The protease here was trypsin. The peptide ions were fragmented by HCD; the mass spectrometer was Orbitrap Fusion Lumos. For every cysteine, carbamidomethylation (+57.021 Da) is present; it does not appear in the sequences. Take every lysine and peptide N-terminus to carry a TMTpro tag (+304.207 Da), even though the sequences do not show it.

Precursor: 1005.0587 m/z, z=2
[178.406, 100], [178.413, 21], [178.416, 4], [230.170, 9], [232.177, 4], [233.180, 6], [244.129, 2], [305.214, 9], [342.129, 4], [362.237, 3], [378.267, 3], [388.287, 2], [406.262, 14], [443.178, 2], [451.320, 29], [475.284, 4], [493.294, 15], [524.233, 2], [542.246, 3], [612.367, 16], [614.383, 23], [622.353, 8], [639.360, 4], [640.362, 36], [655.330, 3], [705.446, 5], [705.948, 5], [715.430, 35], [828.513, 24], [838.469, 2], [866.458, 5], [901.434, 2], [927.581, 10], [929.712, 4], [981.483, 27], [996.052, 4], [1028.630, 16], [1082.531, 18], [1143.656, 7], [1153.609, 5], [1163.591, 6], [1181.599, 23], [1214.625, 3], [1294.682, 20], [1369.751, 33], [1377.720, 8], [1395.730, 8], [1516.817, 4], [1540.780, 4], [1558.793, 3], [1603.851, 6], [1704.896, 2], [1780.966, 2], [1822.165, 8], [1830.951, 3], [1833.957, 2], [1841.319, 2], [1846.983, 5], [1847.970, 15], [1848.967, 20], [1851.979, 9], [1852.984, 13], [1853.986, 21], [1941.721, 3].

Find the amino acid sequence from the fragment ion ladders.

Converting the precursor at m/z 1005.0587 (2+) to neutral mass gives 2008.103 Da.

Here is the y series, read from the C-terminus and starting from water plus a proton (19.018):
y1 451.320: +432.302 = K(+304.21)
y2 614.383: +163.063 = Y
y3 715.430: +101.047 = T
y4 828.513: +113.083 = L/I
y5 927.581: +99.068 = V
y6 1028.630: +101.049 = T
y7 1143.656: +115.026 = D
y9 1369.751: +226.095 = a gap consistent with E + P
y10 1516.817: +147.066 = F
y11 1603.851: +87.034 = S
Whole peptide (MH+) minus the last y ion: 405.26 = T with the terminal +304.21

b series (read from the N-terminus; start 1.007, a proton):
b1 406.262: +405.255 = T with the terminal +304.21
b2 493.294: +87.032 = S
b3 640.362: +147.068 = F
b5 866.458: +226.096 = a gap consistent with E + P
b6 981.483: +115.025 = D
b7 1082.531: +101.048 = T
b8 1181.599: +99.068 = V
b9 1294.682: +113.083 = L/I
b10 1395.730: +101.048 = T
b11 1558.793: +163.063 = Y
Remainder from the last b ion to MH+ minus water: 432.31 = K(+304.21)

From these steps alone: TSF(226.096 Da)DTVLTYK. Leu and Ile weigh the same, so both are written L.

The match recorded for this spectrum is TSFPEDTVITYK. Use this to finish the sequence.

Gap 226.096 -> PE (226.095)
Calculated mass 2008.101 Da; observed 2008.103 Da.

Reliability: 99%
Peak labels: intact tag at 305.214 | int. PED at 342.129 | a1 at 378.267 | b1 at 406.262 | int. PEDT at 443.178 | y1 at 451.320 | b2-H2O at 475.284 | b2 at 493.294 | int. PEDTV at 542.246 | a3 at 612.367 | y2 at 614.383 | b3-H2O at 622.353 | b3 at 640.362 | int. PEDTVI at 655.330 | y3 at 715.430 | y4 at 828.513 | b5 at 866.458 | y5 at 927.581 | b6 at 981.483 | parent-H2O 2+ at 996.052 | y6 at 1028.630 | b7 at 1082.531 | y7 at 1143.656 | a8 at 1153.609 | b8-H2O at 1163.591 | b8 at 1181.599 | b9 at 1294.682 | y9 at 1369.751 | b10-H2O at 1377.720 | b10 at 1395.730 | y10 at 1516.817 | b11-H2O at 1540.780 | b11 at 1558.793 | y11 at 1603.851